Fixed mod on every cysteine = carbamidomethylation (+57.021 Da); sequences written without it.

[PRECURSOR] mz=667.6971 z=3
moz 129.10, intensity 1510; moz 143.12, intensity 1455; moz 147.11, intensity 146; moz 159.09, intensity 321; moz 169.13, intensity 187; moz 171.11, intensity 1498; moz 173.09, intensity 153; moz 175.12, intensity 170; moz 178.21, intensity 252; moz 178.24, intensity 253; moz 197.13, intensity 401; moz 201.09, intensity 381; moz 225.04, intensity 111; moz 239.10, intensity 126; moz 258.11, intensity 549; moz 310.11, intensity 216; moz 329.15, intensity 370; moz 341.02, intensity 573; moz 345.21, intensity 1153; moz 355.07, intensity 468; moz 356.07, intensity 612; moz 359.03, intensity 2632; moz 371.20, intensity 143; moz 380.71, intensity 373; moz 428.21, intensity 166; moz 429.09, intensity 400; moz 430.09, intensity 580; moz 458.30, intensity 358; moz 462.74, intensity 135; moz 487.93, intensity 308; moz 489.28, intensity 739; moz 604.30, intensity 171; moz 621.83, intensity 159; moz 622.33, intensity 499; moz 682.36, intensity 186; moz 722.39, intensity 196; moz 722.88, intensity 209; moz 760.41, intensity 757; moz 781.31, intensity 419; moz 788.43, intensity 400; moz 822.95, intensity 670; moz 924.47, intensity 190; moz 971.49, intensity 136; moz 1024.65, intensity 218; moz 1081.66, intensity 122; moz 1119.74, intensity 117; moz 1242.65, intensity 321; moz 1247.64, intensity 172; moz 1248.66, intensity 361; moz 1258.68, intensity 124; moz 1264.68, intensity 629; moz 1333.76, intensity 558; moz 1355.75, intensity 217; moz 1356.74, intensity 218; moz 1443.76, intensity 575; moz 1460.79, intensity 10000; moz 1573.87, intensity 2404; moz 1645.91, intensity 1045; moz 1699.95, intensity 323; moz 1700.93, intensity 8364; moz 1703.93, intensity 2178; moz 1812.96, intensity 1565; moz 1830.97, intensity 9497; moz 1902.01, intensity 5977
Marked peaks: y1 175.12, y4 489.28, y5 604.30, y6 760.41, y6(2+) 380.71, y10 1264.68, y11(2+) 682.36, y12 1460.79, y13 1573.87, y14(2+) 822.95, y16 1830.97, y17 1902.01, b2 171.11, b5 428.21, y8-NH3 971.49, y10-NH3 1247.64, y12-NH3 1443.76, y12-NH3(2+) 722.39, y16-H2O 1812.96, a2 143.12, int(PV-CO) 169.13, int(AE-CO) 173.09, int(PV) 197.13, int(AE) 201.09, int(AEG) 258.11, int(AEGA) 329.15, int(EGAL) 371.20
Peptide call: VAEGALPVYLLDRDVQSR, 99%
PTMs: none
Explained intensity: 60%
Cleavages seen: 11 of 17
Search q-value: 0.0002
Residues whose order the peaks leave open: E3-G4, Y9-D12, V15-S17

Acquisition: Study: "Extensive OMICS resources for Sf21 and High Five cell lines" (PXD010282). The study's record names Spodoptera frugiperda and Trichoplusia ni. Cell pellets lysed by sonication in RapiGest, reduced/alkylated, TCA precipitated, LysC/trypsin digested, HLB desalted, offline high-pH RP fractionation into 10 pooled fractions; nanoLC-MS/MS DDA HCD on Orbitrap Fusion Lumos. Conditions of this sample: strain: High Five; material: cells; extract: tryptic peptides, high pH reversed-phase prefractionated; method: MaxQuant Andromeda peak list, HCD FTMS. Digest: trypsin. Fragment peaks have been charge-reduced to 1+ wherever their charge could be determined.